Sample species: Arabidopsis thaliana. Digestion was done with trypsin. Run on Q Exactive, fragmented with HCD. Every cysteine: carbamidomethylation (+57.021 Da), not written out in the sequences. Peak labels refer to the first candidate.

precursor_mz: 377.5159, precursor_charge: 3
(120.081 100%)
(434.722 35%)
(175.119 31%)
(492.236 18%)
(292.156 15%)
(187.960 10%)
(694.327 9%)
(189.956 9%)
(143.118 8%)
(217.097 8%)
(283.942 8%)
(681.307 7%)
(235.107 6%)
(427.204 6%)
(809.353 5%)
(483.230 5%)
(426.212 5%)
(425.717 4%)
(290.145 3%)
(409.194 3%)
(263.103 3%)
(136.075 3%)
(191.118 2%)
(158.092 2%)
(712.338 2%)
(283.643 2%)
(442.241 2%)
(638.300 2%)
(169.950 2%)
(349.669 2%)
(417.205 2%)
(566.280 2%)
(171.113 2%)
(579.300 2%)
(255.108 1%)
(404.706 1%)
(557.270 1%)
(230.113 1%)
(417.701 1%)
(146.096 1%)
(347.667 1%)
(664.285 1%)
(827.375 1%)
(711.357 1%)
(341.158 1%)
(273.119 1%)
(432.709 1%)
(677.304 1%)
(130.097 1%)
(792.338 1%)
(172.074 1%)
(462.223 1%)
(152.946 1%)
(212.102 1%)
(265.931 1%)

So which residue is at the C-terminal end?
It is arginine (R).

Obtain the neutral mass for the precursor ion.
It comes to 1129.526 Da, via (m/z − 1.00728) × 3.

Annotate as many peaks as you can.
175.12 y1; 290.15 y2; 427.20 y3; 292.16 y4++; 349.67 y5++; 434.72 y7++; 492.24 y8++; 263.10 b2; 158.09 y1-NH3; 273.12 y2-NH3; 409.19 y3-H2O; 566.28 y4-NH3; 283.64 y4-NH3++; 681.31 y5-NH3; 341.16 y5-NH3++; 425.72 y7-H2O++; 426.21 y7-NH3++; 483.23 y8-H2O++; 235.11 a2; 143.12 internal GI-CO; 171.11 internal GI; 442.24 internal GIDR; 120.08 imm. F

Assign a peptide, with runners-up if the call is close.
FDGIDRHDR 99%

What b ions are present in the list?
b2.

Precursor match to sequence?
Taking 377.5161 as the calculated m/z, the error equals -0.5 ppm.

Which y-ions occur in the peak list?
y1, y2, y3, y4, y5, y7 and y8.